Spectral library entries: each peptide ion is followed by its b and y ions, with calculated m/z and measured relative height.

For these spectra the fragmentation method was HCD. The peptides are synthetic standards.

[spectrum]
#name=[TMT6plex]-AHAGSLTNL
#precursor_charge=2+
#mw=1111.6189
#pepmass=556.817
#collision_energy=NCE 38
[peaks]
132.102 <130> "y1"
246.145 <170> "y2"
283.666 <250> "b4++"
301.207 <90> "b1"
327.182 <1000> "b5++"
383.724 <310> "b6++"
434.248 <170> "b7++"
438.266 <410> "b2"
491.269 <210> "b8++"
509.303 <230> "b3"
566.325 <180> "b4"
653.357 <390> "b5"
766.441 <270> "b6"

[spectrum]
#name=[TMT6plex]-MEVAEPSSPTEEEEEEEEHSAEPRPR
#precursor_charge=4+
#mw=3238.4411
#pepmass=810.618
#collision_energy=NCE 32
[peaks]
263.166 <50> "y4++"
272.172 <40> "y2"
361.211 <40> "b1"
406.722 <10> "y7++"
475.252 <40> "y8++"
490.253 <160> "b2"
525.326 <180> "y4"
539.773 <30> "y9++"
589.322 <330> "b3"
604.294 <40> "y10++"
660.359 <500> "b4"
668.816 <50> "y11++"
694.966 <10> "y17+++"
725.405 <10> "y6"
727.317 <240> "y18+++"
733.337 <70> "y12++"
756.328 <50> "y19+++"
789.401 <1000> "b5"
797.858 <120> "y13++"
812.437 <10> "y7"
817.690 <110> "y21+++"
862.380 <150> "y14++"
886.454 <10> "b6"
926.901 <200> "y15++"
949.496 <30> "y8"
973.486 <70> "b7"
991.422 <190> "y16++"
1041.946 <230> "y17++"
1060.518 <100> "b8"
1078.539 <10> "y9"
1090.472 <660> "y18++"
1133.988 <190> "y19++"
1177.504 <200> "y20++"
1226.031 <270> "y21++"

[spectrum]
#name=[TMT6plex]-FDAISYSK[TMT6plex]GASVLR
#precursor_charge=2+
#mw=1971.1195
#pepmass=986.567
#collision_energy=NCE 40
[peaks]
175.119 <410> "y1"
288.203 <50> "y2"
377.239 <180> "b1"
387.271 <50> "y3"
474.303 <60> "y4"
480.314 <30> "y7++"
492.266 <1000> "b2"
545.341 <40> "y5"
563.303 <410> "b3"
602.362 <90> "y6"
648.877 <20> "y10++"
676.387 <160> "b4"
685.890 <30> "b8++"
740.938 <90> "y12++"
763.419 <110> "b5"
793.435 <80> "b11++"
842.969 <20> "b12++"
899.511 <20> "b13++"
926.482 <40> "b6"
959.620 <30> "y7"
1013.514 <30> "b7"
1046.652 <40> "y8"
1209.715 <50> "y9"
1296.747 <50> "y10"
1480.869 <60> "y12"

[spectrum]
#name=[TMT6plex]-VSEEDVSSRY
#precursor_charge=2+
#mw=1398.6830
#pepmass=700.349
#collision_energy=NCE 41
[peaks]
182.081 <30> "y1"
329.239 <280> "b1"
338.182 <50> "y2"
416.271 <130> "b2"
425.214 <50> "y3"
512.246 <80> "y4"
545.313 <240> "b3"
609.812 <60> "b9++"
611.315 <530> "y5"
674.356 <180> "b4"
726.342 <90> "y6"
789.383 <1000> "b5"
855.384 <70> "y7"
888.451 <110> "b6"
975.483 <50> "b7"
984.427 <20> "y8"
1071.459 <110> "y9"

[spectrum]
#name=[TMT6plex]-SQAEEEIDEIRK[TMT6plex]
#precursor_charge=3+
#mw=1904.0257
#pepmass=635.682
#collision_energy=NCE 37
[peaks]
266.692 <40> "y2++"
317.202 <180> "b1"
323.234 <910> "y3++"
376.276 <380> "y1"
387.755 <1000> "y4++"
445.261 <240> "b2"
501.811 <340> "y6++"
516.298 <170> "b3"
532.377 <20> "y2"
566.332 <160> "y7++"
630.854 <140> "y8++"
645.341 <270> "b4"
645.461 <30> "y3"
695.375 <60> "y9++"
730.893 <110> "y10++"
765.386 <50> "b11++"
774.383 <510> "b5"
794.923 <80> "y11++"
889.530 <30> "y5"
903.426 <300> "b6"
1002.615 <20> "y6"
1016.510 <50> "b7"
1131.537 <210> "b8"
1260.579 <90> "b9"
1373.663 <10> "b10"
1389.742 <20> "y9"
1460.779 <20> "y10"

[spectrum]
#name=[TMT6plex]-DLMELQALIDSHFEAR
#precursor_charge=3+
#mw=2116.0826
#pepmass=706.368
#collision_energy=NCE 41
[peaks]
175.119 <120> "y1"
246.156 <190> "y2"
330.167 <40> "y5++"
345.197 <140> "b1"
373.683 <30> "y6++"
375.199 <50> "y3"
431.196 <20> "y7++"
458.281 <270> "b2"
487.738 <10> "y8++"
522.267 <120> "y4"
589.322 <370> "b3"
659.326 <70> "y5"
718.364 <1000> "b4"
746.358 <310> "y6"
831.448 <270> "b5"
861.385 <210> "y7"
959.507 <160> "b6"
974.469 <150> "y8"
1030.544 <80> "b7"
1087.553 <70> "y9"
1143.628 <10> "b8"
1158.590 <70> "y10"

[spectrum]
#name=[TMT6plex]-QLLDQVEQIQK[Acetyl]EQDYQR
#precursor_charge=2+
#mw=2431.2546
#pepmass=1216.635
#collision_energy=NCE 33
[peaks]
175.119 <160> "y1"
303.178 <50> "y2"
358.229 <660> "b1"
466.241 <690> "y3"
471.313 <480> "b2"
581.268 <100> "y4"
584.397 <360> "b3"
699.424 <1000> "b4"
709.326 <210> "y5"
827.482 <320> "b5"
838.369 <130> "y6"
926.551 <250> "b6"
1008.474 <120> "y7"
1055.593 <200> "b7"
1136.533 <180> "y8"
1183.652 <240> "b8"
1249.617 <100> "y9"
1296.736 <130> "b9"
1377.676 <90> "y10"
1424.795 <70> "b10"
1506.718 <110> "y11"
1605.787 <50> "y12"
1733.845 <90> "y13"

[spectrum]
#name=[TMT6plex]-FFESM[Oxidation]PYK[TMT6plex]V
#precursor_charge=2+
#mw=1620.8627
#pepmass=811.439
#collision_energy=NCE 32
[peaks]
377.239 <760> "b1"
475.344 <270> "y2"
524.307 <360> "b2"
638.407 <50> "y3"
653.350 <580> "b3"
735.460 <1000> "y4"
740.382 <410> "b4"
752.899 <380> "b8++"
882.496 <40> "y5"
887.417 <220> "b5"
969.528 <130> "y6"
1098.570 <60> "y7"
1147.533 <20> "b7"
1245.639 <90> "y8"

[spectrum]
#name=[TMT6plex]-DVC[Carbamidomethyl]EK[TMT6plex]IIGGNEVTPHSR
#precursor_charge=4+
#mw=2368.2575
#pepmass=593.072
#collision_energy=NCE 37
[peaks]
175.119 <230> "y1"
200.109 <150> "y3++"
248.635 <190> "y4++"
262.151 <180> "y2"
299.159 <20> "y5++"
345.197 <220> "b1"
399.210 <210> "y3"
444.266 <180> "b2"
496.263 <780> "y4"
545.802 <1000> "b5++"
597.310 <370> "y5"
602.344 <580> "b6++"
604.296 <130> "b3"
658.886 <230> "b7++"
687.397 <130> "b8++"
696.379 <150> "y6"
715.908 <140> "b9++"
733.339 <150> "b4"
772.929 <370> "b10++"
825.421 <50> "y7"
837.450 <140> "b11++"
996.486 <10> "y9"
1053.507 <60> "y10"
1090.597 <20> "b5"
1203.681 <20> "b6"

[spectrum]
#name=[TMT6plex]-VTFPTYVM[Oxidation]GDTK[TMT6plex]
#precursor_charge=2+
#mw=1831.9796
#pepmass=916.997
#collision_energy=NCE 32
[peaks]
329.239 <600> "b1"
376.276 <310> "y1"
430.286 <680> "b2"
477.323 <1000> "y2"
577.355 <840> "b3"
592.350 <60> "y3"
628.823 <80> "y9++"
649.372 <240> "y4"
674.407 <30> "b4"
702.358 <20> "y10++"
775.455 <140> "b5"
796.407 <100> "y5"
895.476 <90> "y6"
938.518 <210> "b6"
1037.587 <190> "b7"
1058.539 <40> "y7"
1159.587 <20> "y8"
1184.622 <20> "b8"
1256.639 <250> "y9"
1356.671 <90> "b10"
1403.708 <50> "y10"
1457.718 <20> "b11"
1504.755 <90> "y11"

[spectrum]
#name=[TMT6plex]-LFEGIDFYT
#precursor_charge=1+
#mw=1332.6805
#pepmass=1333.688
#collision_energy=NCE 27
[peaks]
343.254 <120> "b1"
490.323 <120> "b2"
619.365 <300> "b3"
676.387 <150> "b4"
789.471 <350> "b5"
844.372 <20> "y7"
904.498 <1000> "b6"
991.441 <50> "y8"
1051.566 <590> "b7"
1214.630 <680> "b8"

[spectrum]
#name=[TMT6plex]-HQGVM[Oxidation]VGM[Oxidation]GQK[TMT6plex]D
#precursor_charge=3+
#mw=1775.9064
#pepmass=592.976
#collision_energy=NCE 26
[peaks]
326.192 <210> "b4++"
367.229 <80> "b1"
399.710 <1000> "b5++"
412.213 <80> "y5++"
440.723 <150> "y6++"
449.244 <430> "b6++"
477.755 <610> "b7++"
490.258 <120> "y7++"
491.303 <390> "y2"
551.273 <410> "b8++"
563.775 <110> "y8++"
579.784 <90> "b9++"
619.361 <190> "y3"
643.813 <170> "b10++"
651.378 <340> "b4"
676.383 <740> "y4"
798.413 <300> "b5"
823.418 <310> "y5"
880.440 <660> "y6"
897.481 <260> "b6"
954.503 <160> "b7"
979.508 <200> "y7"